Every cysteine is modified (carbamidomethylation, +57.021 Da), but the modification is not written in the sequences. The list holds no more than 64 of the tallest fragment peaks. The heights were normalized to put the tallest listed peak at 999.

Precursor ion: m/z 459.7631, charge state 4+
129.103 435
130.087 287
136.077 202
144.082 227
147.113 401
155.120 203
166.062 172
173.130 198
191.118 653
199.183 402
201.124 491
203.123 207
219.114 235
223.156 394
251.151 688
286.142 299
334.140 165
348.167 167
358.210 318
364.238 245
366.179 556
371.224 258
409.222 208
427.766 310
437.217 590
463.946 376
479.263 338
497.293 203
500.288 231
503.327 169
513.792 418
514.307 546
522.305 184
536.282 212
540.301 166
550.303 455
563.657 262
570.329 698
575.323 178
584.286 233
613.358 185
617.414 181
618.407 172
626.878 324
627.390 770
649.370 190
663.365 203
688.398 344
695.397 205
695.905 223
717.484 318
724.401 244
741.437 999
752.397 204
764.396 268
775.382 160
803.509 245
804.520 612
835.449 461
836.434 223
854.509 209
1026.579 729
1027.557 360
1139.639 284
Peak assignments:
| m/z | ion |
|---|---|
| 129.103 | y1-H2O |
| 130.087 | y1-NH3 |
| 147.113 | y1 |
| 191.118 | a2 |
| 219.114 | b2 |
| 223.156 | int IH-CO |
| 251.151 | int IH |
| 286.142 | int IGD |
| 334.140 | b3 |
| 358.210 | y3 |
| 364.238 | int IHI |
| 366.179 | int DIH |
| 371.224 | y6^2+ |
| 427.766 | y7^2+ |
| 437.217 | int ADIH |
| 479.263 | int DIHI |
| 513.792 | y9^2+ |
| 514.307 | y4 |
| 563.657 | y15^3+ |
| 570.329 | y10^2+ |
| 584.286 | b5 |
| 626.878 | y11^2+ |
| 627.390 | y5 |
| 695.397 | y12^2+ |
| 695.905 | y12^2+ M+1 |
| 724.401 | y6-NH3 |
| 741.437 | y6 |
| 854.509 | y7 |
| 1026.579 | y9 |
| 1139.639 | y10 |
Interpretation: FADIHIIGDINIRPNK [very strong]
PTMs: none; Molecular formula: C83H134N24O23; Calculated mass: 1835.0054 Da; Mass error: +9.7 ppm; Bond coverage: 13 of 15; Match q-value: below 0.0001; Precursor neutral mass: 1835.023 Da

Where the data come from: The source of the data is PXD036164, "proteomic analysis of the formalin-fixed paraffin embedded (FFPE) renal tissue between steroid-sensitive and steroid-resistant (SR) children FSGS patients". Organism(s): Homo sapiens. Sample conditions: material: kidney biopsy, formalin-fixed paraffin-embedded; clinical group: focal segmental glomerulosclerosis (children). Peptides were generated by digestion with trypsin. The measurements used Q Exactive HF as the mass spectrometer and HCD for fragmentation.